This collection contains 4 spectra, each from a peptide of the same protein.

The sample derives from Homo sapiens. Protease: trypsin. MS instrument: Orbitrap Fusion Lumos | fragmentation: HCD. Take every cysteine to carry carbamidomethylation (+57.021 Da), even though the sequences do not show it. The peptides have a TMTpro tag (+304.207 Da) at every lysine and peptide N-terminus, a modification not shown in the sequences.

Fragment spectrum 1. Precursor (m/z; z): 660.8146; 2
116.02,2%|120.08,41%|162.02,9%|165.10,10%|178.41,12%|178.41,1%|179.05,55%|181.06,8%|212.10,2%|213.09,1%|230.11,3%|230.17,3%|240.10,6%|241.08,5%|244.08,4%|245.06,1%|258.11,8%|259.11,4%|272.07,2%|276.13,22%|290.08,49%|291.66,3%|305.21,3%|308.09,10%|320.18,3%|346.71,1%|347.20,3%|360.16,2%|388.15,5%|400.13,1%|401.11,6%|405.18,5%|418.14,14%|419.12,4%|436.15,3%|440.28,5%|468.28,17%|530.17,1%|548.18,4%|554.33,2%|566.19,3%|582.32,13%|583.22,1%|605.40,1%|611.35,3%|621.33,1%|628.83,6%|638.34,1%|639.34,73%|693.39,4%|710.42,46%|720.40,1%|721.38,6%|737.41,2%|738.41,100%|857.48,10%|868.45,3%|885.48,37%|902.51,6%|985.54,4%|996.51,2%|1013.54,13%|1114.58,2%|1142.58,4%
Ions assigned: 120.08 is imm. F; 179.05 is y1+; 230.11 is internal QE-CO; 240.10 is internal QE-H2O; 258.11 is internal QE; 276.13 is internal FQ; 290.08 is y2-H2O+; 305.21 is cleaved tag; 308.09 is y2+; 405.18 is internal FQE; 418.14 is y3-H2O+; 419.12 is y3-NH3+; 436.15 is y3+; 440.28 is a1+; 468.28 is b1+; 554.33 is a2+; 566.19 is y4-NH3+; 582.32 is b2+; 583.22 is y4+; 611.35 is a3+; 621.33 is b3-H2O+; 639.34 is b3+; 710.42 is a4+; 720.40 is b4-H2O+; 721.38 is b4-NH3+; 738.41 is b4+; 857.48 is a5+; 868.45 is b5-NH3+; 885.48 is b5+; 985.54 is a6+; 996.51 is b6-NH3+; 1013.54 is b6+; 1114.58 is a7+; 1142.58 is b7+
First choice: YNGVFQEC - secure

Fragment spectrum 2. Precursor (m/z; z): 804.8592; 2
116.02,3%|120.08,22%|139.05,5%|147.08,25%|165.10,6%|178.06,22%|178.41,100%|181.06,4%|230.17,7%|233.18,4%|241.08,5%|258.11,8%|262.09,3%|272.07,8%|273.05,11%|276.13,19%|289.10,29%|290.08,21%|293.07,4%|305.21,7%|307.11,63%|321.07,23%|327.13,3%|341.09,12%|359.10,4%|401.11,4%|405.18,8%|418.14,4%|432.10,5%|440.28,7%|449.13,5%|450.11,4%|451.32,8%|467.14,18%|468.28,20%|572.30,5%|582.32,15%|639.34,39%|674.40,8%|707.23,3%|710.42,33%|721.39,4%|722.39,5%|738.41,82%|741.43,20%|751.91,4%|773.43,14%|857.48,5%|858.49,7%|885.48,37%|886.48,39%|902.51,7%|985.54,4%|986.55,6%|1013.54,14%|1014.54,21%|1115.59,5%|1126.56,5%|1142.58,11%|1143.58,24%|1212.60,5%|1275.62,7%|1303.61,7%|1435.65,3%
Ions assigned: 120.08 is imm. F; 147.08 is y1+; 258.11 is internal QE; 276.13 is internal FQ; 289.10 is y2-H2O+; 290.08 is y2-NH3+; 293.07 is internal CC-CO; 305.21 is cleaved tag; 307.11 is y2+; 321.07 is internal CC; 405.18 is internal FQE; 418.14 is internal QEC; 440.28 is a1+; 449.13 is y3-H2O+; 450.11 is y3-NH3+; 467.14 is y3+; 468.28 is b1+; 582.32 is b2+; 639.34 is b3+; 710.42 is a4+; 721.39 is b4-NH3+; 738.41 is b4+; 857.48 is a5+; 885.48 is b5+; 886.48 is b5+ isotope; 985.54 is a6+; 1013.54 is b6+; 1142.58 is b7+
First choice: YNGVFQECCQ - secure

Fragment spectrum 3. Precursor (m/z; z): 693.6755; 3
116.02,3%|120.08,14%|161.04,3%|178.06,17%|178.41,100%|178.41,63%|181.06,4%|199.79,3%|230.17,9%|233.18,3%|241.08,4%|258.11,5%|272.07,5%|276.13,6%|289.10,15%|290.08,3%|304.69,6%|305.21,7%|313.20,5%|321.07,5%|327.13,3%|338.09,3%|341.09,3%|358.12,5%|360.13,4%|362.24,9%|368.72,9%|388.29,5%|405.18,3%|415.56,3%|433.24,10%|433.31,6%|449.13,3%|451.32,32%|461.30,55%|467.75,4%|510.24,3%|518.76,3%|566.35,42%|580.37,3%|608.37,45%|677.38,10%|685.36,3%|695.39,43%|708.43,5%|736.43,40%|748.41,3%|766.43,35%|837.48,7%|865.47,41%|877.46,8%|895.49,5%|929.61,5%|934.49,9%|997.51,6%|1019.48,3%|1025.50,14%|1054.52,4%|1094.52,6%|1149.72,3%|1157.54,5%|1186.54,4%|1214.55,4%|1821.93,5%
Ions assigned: 120.08 is imm. F; 258.11 is internal QE; 272.07 is internal EC-H2O; 276.13 is internal FQ; 289.10 is internal CQ; 290.08 is internal EC; 305.21 is cleaved tag; 321.07 is internal CC; 360.13 is internal CQA; 362.24 is b1+; 405.18 is internal FQE; 433.31 is a2+; 449.13 is internal CCQ; 451.32 is y1+; 461.30 is b2+; 518.76 is y6-H2O++; 566.35 is y2+; 580.37 is a3+; 608.37 is b3+; 677.38 is y3-H2O+; 695.39 is y3+; 708.43 is a4+; 736.43 is b4+; 748.41 is y4-H2O+; 766.43 is y4+; 837.48 is a5+; 865.47 is b5+; 877.46 is y5-NH3+; 997.51 is a6+; 1025.50 is b6+; 1054.52 is y6+; 1214.55 is y7+
First choice: GVFQECCQAEDK - secure

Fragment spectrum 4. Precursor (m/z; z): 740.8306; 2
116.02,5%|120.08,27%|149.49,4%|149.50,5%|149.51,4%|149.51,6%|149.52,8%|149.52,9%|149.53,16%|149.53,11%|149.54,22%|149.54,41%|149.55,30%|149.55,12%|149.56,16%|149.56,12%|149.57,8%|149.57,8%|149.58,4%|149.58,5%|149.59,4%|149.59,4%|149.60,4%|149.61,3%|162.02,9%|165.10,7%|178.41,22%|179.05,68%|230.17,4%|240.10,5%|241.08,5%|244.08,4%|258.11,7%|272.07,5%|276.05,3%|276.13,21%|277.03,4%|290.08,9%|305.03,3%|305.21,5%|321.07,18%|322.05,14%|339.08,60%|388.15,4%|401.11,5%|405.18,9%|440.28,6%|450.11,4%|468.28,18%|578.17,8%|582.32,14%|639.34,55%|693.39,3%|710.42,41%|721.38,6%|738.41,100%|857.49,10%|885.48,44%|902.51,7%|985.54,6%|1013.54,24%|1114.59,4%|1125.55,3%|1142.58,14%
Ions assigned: 120.08 is imm. F; 179.05 is y1+; 240.10 is internal QE-H2O; 258.11 is internal QE; 272.07 is internal EC-H2O; 276.13 is internal FQ; 290.08 is internal EC; 305.21 is cleaved tag; 321.07 is y2-H2O+; 339.08 is y2+; 405.18 is internal FQE; 440.28 is a1+; 450.11 is y3-H2O+; 468.28 is b1+; 578.17 is y4-H2O+; 582.32 is b2+; 639.34 is b3+; 710.42 is a4+; 721.38 is b4-NH3+; 738.41 is b4+; 857.49 is a5+; 885.48 is b5+; 985.54 is a6+; 1013.54 is b6+; 1114.59 is a7+; 1125.55 is b7-NH3+; 1142.58 is b7+
First choice: YNGVFQECC - secure

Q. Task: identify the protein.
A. Albumin (ALB, P02769, Bos taurus).

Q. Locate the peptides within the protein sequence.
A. YNGVFQEC (184-191), YNGVFQECC (184-192), YNGVFQECCQ (184-193), GVFQECCQAEDK (186-197).

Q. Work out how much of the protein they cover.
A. The coverage comes to 14 of 607 residues, or 2%.